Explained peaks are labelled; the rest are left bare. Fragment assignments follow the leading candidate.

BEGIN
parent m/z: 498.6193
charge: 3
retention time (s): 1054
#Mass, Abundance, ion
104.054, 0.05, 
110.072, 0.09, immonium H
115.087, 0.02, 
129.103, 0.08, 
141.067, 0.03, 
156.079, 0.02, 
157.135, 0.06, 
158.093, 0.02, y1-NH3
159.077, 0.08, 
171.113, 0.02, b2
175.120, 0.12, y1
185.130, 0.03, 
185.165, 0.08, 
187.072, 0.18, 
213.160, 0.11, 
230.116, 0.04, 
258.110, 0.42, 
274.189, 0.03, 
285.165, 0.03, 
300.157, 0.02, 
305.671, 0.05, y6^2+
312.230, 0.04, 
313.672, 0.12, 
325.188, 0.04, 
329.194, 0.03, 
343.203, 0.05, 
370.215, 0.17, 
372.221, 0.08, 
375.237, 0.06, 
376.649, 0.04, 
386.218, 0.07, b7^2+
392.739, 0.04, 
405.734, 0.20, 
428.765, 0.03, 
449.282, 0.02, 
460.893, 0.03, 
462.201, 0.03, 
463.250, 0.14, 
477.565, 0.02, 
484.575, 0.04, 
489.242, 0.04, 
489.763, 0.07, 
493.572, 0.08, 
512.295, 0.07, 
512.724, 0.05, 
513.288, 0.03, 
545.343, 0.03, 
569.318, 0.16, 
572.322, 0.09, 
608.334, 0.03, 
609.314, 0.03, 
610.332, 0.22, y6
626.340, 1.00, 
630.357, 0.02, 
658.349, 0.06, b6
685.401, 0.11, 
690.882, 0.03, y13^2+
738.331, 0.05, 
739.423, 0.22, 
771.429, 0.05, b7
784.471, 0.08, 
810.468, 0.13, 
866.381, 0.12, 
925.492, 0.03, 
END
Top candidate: LGVNHHLIPVN(-nh3)AAR [35%]

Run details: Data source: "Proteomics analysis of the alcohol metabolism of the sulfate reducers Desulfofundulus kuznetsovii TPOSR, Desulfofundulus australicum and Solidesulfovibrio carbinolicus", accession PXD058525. Recorded for this sample: material: cells; genotype: wild type; treatment: electron donor: methanol; dose: 20 mM; medium: sulfate basal medium with cobalt and vitamin B12; time: mid-exponential phase. Proteins were digested with trypsin. For these measurements the instrument was Orbitrap Exploris 480 and fragmentation was done by HCD.